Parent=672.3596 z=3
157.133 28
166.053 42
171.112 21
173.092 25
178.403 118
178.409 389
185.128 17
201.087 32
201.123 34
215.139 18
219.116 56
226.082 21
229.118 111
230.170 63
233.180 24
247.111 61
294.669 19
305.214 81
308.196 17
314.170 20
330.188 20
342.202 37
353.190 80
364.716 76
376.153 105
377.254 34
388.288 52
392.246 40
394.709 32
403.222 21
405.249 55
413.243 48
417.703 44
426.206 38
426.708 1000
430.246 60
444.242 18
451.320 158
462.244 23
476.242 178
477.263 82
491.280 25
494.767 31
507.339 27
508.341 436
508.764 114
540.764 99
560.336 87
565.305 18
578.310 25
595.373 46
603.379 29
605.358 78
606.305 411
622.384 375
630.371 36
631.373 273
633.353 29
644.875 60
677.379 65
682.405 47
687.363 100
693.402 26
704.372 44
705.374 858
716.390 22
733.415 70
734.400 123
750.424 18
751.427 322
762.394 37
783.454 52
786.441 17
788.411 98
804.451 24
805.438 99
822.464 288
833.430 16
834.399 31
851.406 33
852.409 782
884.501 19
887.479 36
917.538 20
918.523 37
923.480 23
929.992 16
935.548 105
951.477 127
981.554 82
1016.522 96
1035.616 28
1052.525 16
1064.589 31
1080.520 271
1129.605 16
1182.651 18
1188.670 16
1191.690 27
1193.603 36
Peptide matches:
1) [TMTpro]-GDEVM[Oxidation]VELAENGK[TMTpro] [very high, 99%]
Modified residues: a TMTpro tag on the N-terminus, oxidation on M5 and a TMTpro tag on K13 | Molecular formula: C73[13C]14H145N17[15N]4O30S | Error: +1.6 ppm | Cleavages seen: 11 of 12
Peak annotations: [(705.374, "b4"), (852.409, "b5"), (508.341, "y2"), (606.305, "b3"), (622.384, "y3"), (751.427, "y4"), (822.464, "y5"), (1080.520, "b7"), (451.320, "y1"), (951.477, "b6"), (734.400, "y4-NH3"), (229.118, "EV internal"), (935.548, "y6"), (376.153, "EVM[Oxidation] internal"), (687.363, "b4-H2O"), (805.438, "y5-NH3"), (788.411, "b5-CH4SO"), (1016.522, "b7-CH4SO"), (477.263, "b2"), (305.214, "cleaved tag"), (605.358, "y3-NH3"), (733.415, "y4-H2O"), (677.379, "a4"), (247.111, "VM[Oxidation] internal"), (219.116, "VM[Oxidation]-CO internal"), (413.243, "VELA internal"), (918.523, "y6-NH3"), (342.202, "VEL internal"), (887.479, "b6-CH4SO"), (1193.603, "b8"), (201.123, "EV-CO internal"), (201.087, "AE internal"), (834.399, "b5-H2O"), (1064.589, "y7"), (157.133, "LA-CO internal"), (173.092, "AE-CO internal"), (578.310, "a3"), (804.451, "y5-H2O"), (923.480, "a6"), (403.222, "y5-NH3^2+"), (917.538, "y6-H2O"), (314.170, "ELA internal"), (185.128, "LA internal"), (1052.525, "a7"), (1129.605, "b8-CH4SO")]

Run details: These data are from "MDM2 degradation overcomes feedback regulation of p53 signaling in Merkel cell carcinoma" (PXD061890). Species: Homo sapiens. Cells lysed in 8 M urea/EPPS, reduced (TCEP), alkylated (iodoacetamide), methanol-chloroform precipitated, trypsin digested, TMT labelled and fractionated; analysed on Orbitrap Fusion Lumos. Enzymatic digestion was performed using trypsin. How were the spectra acquired? On Orbitrap Fusion Lumos, using HCD.